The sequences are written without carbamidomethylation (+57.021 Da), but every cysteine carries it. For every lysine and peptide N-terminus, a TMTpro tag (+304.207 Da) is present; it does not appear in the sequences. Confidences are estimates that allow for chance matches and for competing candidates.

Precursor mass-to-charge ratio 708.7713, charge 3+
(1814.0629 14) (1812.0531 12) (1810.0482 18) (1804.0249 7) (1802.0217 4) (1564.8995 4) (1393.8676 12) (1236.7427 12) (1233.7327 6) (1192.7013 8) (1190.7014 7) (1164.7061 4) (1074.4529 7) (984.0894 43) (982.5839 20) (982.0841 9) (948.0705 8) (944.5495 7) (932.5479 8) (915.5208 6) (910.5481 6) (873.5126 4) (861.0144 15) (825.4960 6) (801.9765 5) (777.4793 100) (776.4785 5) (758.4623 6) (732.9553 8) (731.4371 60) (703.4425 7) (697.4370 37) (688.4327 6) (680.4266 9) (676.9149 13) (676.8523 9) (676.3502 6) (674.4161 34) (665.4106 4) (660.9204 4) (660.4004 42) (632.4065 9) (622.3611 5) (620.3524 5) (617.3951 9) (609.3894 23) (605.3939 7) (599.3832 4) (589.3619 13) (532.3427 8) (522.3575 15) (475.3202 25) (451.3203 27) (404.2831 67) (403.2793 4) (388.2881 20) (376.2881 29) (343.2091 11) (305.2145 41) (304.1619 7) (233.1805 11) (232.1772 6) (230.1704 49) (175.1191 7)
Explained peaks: {"cleaved tag": 305.2145, "a1": 376.2881, "b1": 404.2831, "y1": 451.3203, "b2": 475.3202, "y2": 522.3575, "b3": 532.3427, "b4": 589.3619, "int(PSK-H2O)": 599.3832, "y6++": 605.3939, "y3": 609.3894, "int(PSK)": 617.3951, "a5": 632.4065, "b5": 660.4004, "b9-H2O++": 665.4106, "b9++": 674.4161, "y4": 680.4266, "y8-H2O++": 688.4327, "y8++": 697.4370, "a6": 703.4425, "b6": 731.4371, "y9++": 732.9553, "b11++": 758.4623, "y5": 777.4793, "b12++": 801.9765, "y12++": 825.4960, "y13++": 861.0144, "b8": 915.5208, "y8": 1393.8676}
Proposed peptide: VAGGAAPSKPASAK
Confidence in the match: firm, 99%
PTMs: only the fixed ones
Precursor error: +1.7 ppm
Matched intensity: 63%
Bond coverage: 12 of 13
Protein match: Nucleolar and coiled-body phosphoprotein 1 (NOLC1, Q14978)
Residues whose order the peaks leave open: P7-S8

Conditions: The sample: organism: Homo sapiens; influenza A virus; strain: A549; material: cells; fraction: F14. The protease here was trypsin. Fragmentation mode: HCD.